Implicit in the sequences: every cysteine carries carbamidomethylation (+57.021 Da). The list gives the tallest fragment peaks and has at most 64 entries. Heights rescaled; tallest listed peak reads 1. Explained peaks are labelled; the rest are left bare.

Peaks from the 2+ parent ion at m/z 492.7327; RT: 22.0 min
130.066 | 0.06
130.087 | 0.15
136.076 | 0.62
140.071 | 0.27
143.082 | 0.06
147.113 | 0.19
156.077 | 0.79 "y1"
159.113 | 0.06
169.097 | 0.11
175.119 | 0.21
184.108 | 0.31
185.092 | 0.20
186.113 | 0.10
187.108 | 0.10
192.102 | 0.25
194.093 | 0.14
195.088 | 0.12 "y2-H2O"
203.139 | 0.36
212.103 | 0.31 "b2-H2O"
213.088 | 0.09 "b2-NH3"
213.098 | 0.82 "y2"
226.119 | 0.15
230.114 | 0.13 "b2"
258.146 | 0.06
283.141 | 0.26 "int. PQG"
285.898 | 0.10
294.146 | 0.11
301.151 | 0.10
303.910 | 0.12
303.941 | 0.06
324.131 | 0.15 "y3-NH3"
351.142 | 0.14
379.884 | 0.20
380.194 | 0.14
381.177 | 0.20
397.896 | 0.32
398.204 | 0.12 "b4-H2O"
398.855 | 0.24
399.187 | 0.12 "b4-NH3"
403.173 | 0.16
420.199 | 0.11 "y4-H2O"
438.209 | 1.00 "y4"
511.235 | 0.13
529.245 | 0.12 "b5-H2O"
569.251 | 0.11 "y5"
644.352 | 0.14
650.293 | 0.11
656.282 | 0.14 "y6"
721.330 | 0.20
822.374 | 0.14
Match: QTVSMPQGH (almost certain, 99%)
Modifications: none
Theoretical neutral mass: 983.4495 Da
Bond coverage: 6 of 8
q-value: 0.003
Neutral mass: 983.451 Da
Specificity: one end was not made by the enzyme
Residues the ladder does not order: Q1-T2, P6-Q7

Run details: The biological source of the sample is Equus caballus. Sample conditions: material: synovial fluid; health: osteochondrosis; extract: ProteoMiner low-abundance protein enrichment, on-bead tryptic digest. The digest was prepared with trypsin. The data come from Q Exactive.